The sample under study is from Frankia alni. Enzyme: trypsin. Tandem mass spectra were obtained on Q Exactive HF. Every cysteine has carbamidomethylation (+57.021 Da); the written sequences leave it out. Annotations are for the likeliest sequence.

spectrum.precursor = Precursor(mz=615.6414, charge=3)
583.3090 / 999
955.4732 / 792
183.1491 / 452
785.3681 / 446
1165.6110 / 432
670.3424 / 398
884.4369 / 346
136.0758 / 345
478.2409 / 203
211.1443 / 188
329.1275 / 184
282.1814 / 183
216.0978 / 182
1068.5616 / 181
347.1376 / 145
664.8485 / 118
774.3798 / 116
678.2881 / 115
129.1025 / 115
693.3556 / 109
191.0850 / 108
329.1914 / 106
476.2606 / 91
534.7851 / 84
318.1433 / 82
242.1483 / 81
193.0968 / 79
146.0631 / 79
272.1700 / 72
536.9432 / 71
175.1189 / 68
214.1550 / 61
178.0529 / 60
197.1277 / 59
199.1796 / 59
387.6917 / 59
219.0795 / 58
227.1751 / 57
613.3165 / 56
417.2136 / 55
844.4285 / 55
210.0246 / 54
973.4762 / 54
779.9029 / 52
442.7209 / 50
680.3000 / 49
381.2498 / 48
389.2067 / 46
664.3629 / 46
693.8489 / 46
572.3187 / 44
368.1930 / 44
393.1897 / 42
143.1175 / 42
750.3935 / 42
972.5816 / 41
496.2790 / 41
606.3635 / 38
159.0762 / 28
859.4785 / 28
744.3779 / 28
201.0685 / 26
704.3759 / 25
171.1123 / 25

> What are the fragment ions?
[(175.1189, "y1 +R"), (272.1700, "y2 +P"), (329.1914, "y3 +G"), (476.2606, "y4 +F"), (613.3165, "y5 +H"), (670.3424, "y6 +G"), (785.3681, "y7 +D"), (393.1897, "y7(2+)"), (884.4369, "y8 +V"), (442.7209, "y8(2+)"), (955.4732, "y9 +A"), (478.2409, "y9(2+)"), (1068.5616, "y10 +I"), (534.7851, "y10(2+)"), (1165.6110, "y11 +P"), (583.3090, "y11(2+)"), (664.8485, "y12(2+) +Y"), (693.3556, "y13(2+) +G"), (219.0795, "b2 +MS"), (347.1376, "b3 +Q"), (680.3000, "b6 +LGY"), (201.0685, "b2-18"), (329.1275, "b3-18"), (191.0850, "a2"), (143.1175, "int. LG-28"), (171.1123, "int. LG"), (183.1491, "int. PI-28"), (211.1443, "int. PI"), (214.1550, "int. QL-28"), (216.0978, "int. SQ"), (242.1483, "int. QL"), (282.1814, "int. PIA"), (318.1433, "int. GYP"), (381.2498, "int. PIAV"), (496.2790, "int. PIAVD"), (136.0758, "immonium Y")]

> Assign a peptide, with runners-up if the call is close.
MSQLGYPIAVDGHFGPR
Estimated confidence: 99%

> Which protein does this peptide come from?
N-acetylmuramoyl-L-alanine amidase (Autolysin) (FRAAL6657, Q0RBA6), residues 187 to 203.

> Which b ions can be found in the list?
b2, b3 and b6.

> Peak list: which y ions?
y1, y2, y3, y4, y5, y6, y7, y8, y9, y10, y11, y12 and y13.

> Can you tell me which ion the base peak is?
That peak, m/z 583.3090, is y11(2+): the last 11 residues (PIAVDGHFGPR), charge 2+.